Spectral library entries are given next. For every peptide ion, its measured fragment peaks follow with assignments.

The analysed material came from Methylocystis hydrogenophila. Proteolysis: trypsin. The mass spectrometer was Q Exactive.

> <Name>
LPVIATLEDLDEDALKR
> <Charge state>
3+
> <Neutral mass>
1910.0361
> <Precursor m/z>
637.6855
Peak m/z  height  Ion
155.082  115
169.133  696  internal PV-CO
172.116  113
175.119  459  y1
183.149  317  a2
185.165  196  internal VI-CO
187.144  154  internal TL-CO
197.128  646  internal PV
211.144  526  b2
212.103  310
213.160  151  internal VI
215.139  135  internal TL
217.137  341
268.166  209  internal IAT-H2O
286.176  135  internal IAT
297.192  378
303.213  120  y2
310.212  595  b3
325.187  416
357.201  103  y6-H2O^2+
358.161  97  internal LED
381.249  240  internal PVIA
410.276  149
423.296  120  b4
423.718  105  y7^2+
438.271  173
480.260  145  y8^2+
487.335  307  y4
537.773  103  y9^2+
575.315  215
577.378  122
585.339  99  y5-NH3
586.344  105
595.382  123  b6
599.991  341  y16^3+
602.292  150  y10^2+
602.378  222
658.839  225  y11^2+
688.399  272
689.401  276
709.361  470  y12^2+
731.403  395  y6
735.876  138  y13-H2O^2+
744.880  798  y13^2+
792.418  149  y14-H2O^2+
801.423  1000  y14^2+
827.422  155
835.466  311
836.469  658
839.451  111
846.431  710  y7
850.957  249  y15^2+
899.481  115  y16^2+
948.552  162
949.554  492
952.538  162  b9
959.516  292  y8
1074.541  511  y9
1119.658  137
1176.681  280
1203.585  490  y10
1316.668  173  y11
1417.716  117  y12
1488.753  131  y13
END
How sure: almost certain

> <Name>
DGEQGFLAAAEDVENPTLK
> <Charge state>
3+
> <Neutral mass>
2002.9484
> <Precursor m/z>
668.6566
Peak m/z  height  Ion
143.081  82  internal AA
147.076  260
147.113  102  y1
157.134  153  internal LA-CO
159.091  54
171.113  57
173.056  56  b2
173.092  95  internal AE-CO
173.129  59
175.119  100
183.149  54
185.129  97  internal LA
187.072  62  internal GE
187.108  84
201.087  137  internal AE
201.124  53  internal VE-CO
227.103  63
229.119  56  internal VE
242.150  64
244.093  39  internal EN
244.129  1000
245.077  69  internal ED
260.196  108  y2
302.099  103  b3
316.114  102  internal AED
318.181  90  internal GFL
333.154  56  internal QGF
361.243  35  y3
385.244  81
409.689  76
429.215  66
458.190  59  internal DVEN
458.297  407  y4
556.322  58
567.282  65
572.344  251  y5
616.235  69  b6-H2O
634.243  108  b6
680.360  67
683.374  76  y6-H2O
701.383  524  y6
711.903  49
729.320  65  b7-H2O
747.330  147  b7
751.400  117
779.430  54
790.389  54
800.469  230
801.458  72
818.371  226  b8
850.464  104
871.470  142
889.404  159  b9
897.466  56  y8-H2O
910.990  60
915.481  517  y8
1026.508  86  y9-H2O
1044.519  320  y9
1092.589  61
1113.583  81
1115.555  165  y10
1116.573  79
1186.599  96  y11
1257.626  62  y12
END
How sure: almost certain

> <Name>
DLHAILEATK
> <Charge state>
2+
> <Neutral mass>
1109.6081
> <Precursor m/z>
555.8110
Peak m/z  height  Ion
84.081  133  K-NH3 immonium
86.097  604  L/I immonium
110.072  633  H immonium
116.071  42
120.081  234
129.102  277  y1-H2O
130.086  148  y1-NH3
136.076  128
138.066  40
147.113  286  y1
161.092  50
175.119  52
185.165  478
187.107  111
201.123  253  a2
209.104  115  internal HA
213.160  184
215.140  73  internal LE-CO
221.092  37
230.150  49  y2-H2O
233.165  58
243.134  74  internal LE
248.160  180  y2
251.149  79  internal LH
270.181  167
279.144  37
318.145  64
319.197  188  y3
322.188  73  internal LHA
348.165  130  b3-H2O
355.270  60
366.177  414  b3
409.221  40  a4
416.250  229
427.254  39  internal AILE
432.751  54  y8-H2O^2+
437.214  210  b4
441.756  1000  y8^2+
448.239  80  y4
487.289  110
498.296  105  y9^2+
503.291  63
538.293  42
546.807  41  precursor-H2O^2+
547.303  48  precursor-NH3^2+
550.299  142  b5
561.326  133  y5
564.312  48
605.302  38
606.306  49
616.327  126
661.389  114
663.383  63  b6
674.407  231  y6
729.412  192
745.444  494  y7
774.471  58
792.426  115  b7
842.476  123
863.469  41  b8
867.419  115
882.504  110  y8
899.520  381
921.533  39
END
How sure: almost certain

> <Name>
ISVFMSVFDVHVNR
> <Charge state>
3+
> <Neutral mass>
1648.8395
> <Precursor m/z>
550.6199
Peak m/z  height  Ion
120.081  1000  F immonium
129.102  77
136.075  97
147.113  97
158.093  42  y1-NH3
159.113  452  internal SV-CO
173.129  354  a2
175.119  367  y1
183.113  129  b2-H2O
187.108  283  internal SV
201.070  34  internal MS-H2O
201.123  391  b2
203.118  242
213.087  109
219.080  79  internal MS
219.149  326  internal VF-CO
247.144  184  internal VF
251.122  338  internal FM-CO
260.197  71
263.147  42  y4^2+
279.116  208  internal FM
282.182  243  b3-H2O
286.151  152
288.135  32
289.160  202  y2
300.138  98  internal MSV-H2O
300.192  40  b3
306.144  37
312.682  95  y5^2+
316.165  33  internal SVF-H2O
318.149  35  internal MSV
334.177  229  internal SVF
348.137  169  internal FMS-H2O
366.148  91  internal FMS
370.196  34  y6^2+
378.184  37  internal VFM
387.200  36
388.229  180  y3
419.214  35
443.729  289  y7^2+
447.207  97
465.216  39  internal SVFM
493.266  97  y8^2+
507.265  104
525.291  342  y4
533.285  130
534.270  283
535.254  75
536.781  277  y9^2+
602.299  274  y10^2+
624.358  400  y5
675.836  168  y11^2+
722.357  30  y6-NH3
739.384  424  y6
752.872  85
773.484  33
834.417  35
886.450  847  y7
888.464  31
985.521  263  y8
1002.596  32
1072.554  726  y9
1203.594  211  y10
1350.655  37  y11
END
How sure: almost certain

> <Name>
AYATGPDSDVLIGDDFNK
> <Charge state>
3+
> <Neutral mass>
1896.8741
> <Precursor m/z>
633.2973
Peak m/z  height  Ion
136.073  227  Y immonium
147.110  56  y1
171.076  53
185.165  36
189.087  38
199.181  90
207.113  335  a2
213.087  42  internal PD
226.119  103
235.108  263  b2
244.129  57  y2-NH3
261.156  182  y2
267.109  63
270.106  44
270.142  55
288.083  83  internal GDD
300.120  31  internal PDS
306.145  75  b3
371.156  31  internal TGPD
397.134  33
404.695  41  y7^2+
407.146  39
407.191  34  b4
408.226  113  y3
415.146  136  internal PDSD
435.150  39  internal GDDF
446.202  30  b5-H2O
454.156  52
464.214  36  b5
472.168  125
488.763  85
489.264  152
514.214  38  internal PDSDV
523.251  133  y4
550.175  29
555.201  57
571.236  35
573.214  90
626.238  42
638.274  109  y5
644.256  63
645.250  31
654.271  31
672.282  35
678.273  35  y6-NH3
695.299  1000  y6
725.307  41
743.319  44
751.409  34
808.384  553  y7
814.518  42
860.341  76  b9-H2O
878.352  183  b9
879.344  77
907.401  36
921.468  220  y8
959.408  114  b10-H2O
976.518  89
977.558  143
978.527  63
998.634  69
1020.528  32  y9
1072.494  60  b11-H2O
1090.503  51  b11
END
How sure: almost certain